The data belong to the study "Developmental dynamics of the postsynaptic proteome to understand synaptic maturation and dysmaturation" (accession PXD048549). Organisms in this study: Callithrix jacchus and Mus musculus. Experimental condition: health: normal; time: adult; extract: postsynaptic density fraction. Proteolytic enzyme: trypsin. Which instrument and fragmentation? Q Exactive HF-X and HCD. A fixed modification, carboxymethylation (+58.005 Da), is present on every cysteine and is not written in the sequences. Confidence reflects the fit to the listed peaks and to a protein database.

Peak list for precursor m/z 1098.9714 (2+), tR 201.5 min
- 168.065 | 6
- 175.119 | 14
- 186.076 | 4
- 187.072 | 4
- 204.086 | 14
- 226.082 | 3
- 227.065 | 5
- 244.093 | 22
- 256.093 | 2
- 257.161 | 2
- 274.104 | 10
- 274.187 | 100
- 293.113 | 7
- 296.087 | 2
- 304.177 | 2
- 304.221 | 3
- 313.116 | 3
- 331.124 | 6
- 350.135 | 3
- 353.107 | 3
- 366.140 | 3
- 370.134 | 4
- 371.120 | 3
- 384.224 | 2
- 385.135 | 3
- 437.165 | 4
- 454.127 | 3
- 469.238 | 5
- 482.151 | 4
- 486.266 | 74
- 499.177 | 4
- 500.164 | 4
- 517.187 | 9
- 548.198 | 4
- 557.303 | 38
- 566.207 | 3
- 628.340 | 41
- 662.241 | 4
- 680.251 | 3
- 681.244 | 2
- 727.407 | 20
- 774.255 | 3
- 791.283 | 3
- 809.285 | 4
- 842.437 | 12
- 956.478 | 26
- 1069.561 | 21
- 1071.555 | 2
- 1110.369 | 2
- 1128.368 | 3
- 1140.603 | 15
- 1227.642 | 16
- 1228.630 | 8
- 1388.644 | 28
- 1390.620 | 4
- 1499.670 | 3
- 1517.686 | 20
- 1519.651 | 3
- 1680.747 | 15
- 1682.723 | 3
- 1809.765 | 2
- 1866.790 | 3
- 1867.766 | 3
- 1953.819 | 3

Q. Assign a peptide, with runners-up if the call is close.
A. DQSGEYECSALNDVAAPDVR
Match confidence: 99%

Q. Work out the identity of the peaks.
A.
175.119	y1
187.072	internal GE
226.082	b2-H2O
227.065	b2-NH3
244.093	b2
256.093	internal SGE-H2O
257.161	y2-NH3
274.104	internal SGE
274.187	y2
293.113	internal EY
313.116	b3-H2O
331.124	b3
350.135	internal GEY
370.134	b4-H2O
371.120	b4-NH3
437.165	internal SGEY
454.127	internal YEC
469.238	y4-NH3
486.266	y4
499.177	b5-H2O
500.164	b5-NH3
517.187	b5
557.303	y5
628.340	y6
662.241	b6-H2O
680.251	b6
727.407	y7
791.283	b7-H2O
809.285	b7
842.437	y8
956.478	y9
1069.561	y10
1110.369	b10-H2O
1128.368	b10
1140.603	y11
1227.642	y12
1388.644	y13
1499.670	y14-H2O
1517.686	y14
1680.747	y15

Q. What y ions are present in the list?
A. y1, y2, y4, y5, y6, y7, y8, y9, y10, y11, y12, y13, y14 and y15.